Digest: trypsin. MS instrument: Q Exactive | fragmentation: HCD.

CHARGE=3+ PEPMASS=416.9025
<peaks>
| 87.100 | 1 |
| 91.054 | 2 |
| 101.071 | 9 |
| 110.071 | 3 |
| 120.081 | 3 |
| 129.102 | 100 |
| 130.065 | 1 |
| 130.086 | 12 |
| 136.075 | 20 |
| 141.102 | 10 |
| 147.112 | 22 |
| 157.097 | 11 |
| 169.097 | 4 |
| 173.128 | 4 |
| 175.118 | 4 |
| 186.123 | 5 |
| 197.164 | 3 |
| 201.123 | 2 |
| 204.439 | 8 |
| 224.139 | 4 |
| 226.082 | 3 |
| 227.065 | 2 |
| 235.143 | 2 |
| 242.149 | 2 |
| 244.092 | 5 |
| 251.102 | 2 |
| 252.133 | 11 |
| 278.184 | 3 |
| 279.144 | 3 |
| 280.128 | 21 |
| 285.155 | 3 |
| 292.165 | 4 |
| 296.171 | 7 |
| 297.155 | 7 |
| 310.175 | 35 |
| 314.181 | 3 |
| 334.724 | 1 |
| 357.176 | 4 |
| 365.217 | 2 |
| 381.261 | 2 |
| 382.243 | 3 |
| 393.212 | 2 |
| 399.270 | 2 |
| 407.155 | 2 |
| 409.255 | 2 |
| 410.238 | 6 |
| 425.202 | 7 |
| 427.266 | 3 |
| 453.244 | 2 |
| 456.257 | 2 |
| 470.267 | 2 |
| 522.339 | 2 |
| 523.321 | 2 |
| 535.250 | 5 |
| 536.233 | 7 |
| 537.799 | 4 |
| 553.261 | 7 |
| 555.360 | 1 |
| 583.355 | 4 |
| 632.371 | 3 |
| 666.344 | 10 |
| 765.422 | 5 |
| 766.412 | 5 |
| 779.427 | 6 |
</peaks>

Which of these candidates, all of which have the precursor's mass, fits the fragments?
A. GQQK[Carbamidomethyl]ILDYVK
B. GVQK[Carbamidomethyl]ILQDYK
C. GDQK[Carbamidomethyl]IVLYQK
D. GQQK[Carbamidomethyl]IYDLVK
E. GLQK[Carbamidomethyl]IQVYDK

Selected: B, GVQK[Carbamidomethyl]ILQDYK. Per candidate, the matched b and y ions number 1 for A, 10 for B, 2 for C, 1 for D and 3 for E.

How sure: 0.90
Interpreted peaks: 101.071 is Imm-Q, 129.102 is a2, 130.086 is y1-NH3, 136.075 is Imm-Y, 147.112 is y1, 157.097 is b2, 242.149 is LQ internal, 244.092 is QD internal, 285.155 is b3, 292.165 is y2-H2O, 310.175 is y2, 314.181 is QK[Carbamidomethyl] internal, 357.176 is LQD internal, 407.155 is QDY internal, 425.202 is y3, 427.266 is QK[Carbamidomethyl]I internal, 453.244 is b4-NH3, 470.267 is b4, 535.250 is y4-H2O, 536.233 is y4-NH3, 537.799 is y8-H2O++, 553.261 is y4, 555.360 is a5, 583.355 is b5, 666.344 is y5, 779.427 is y6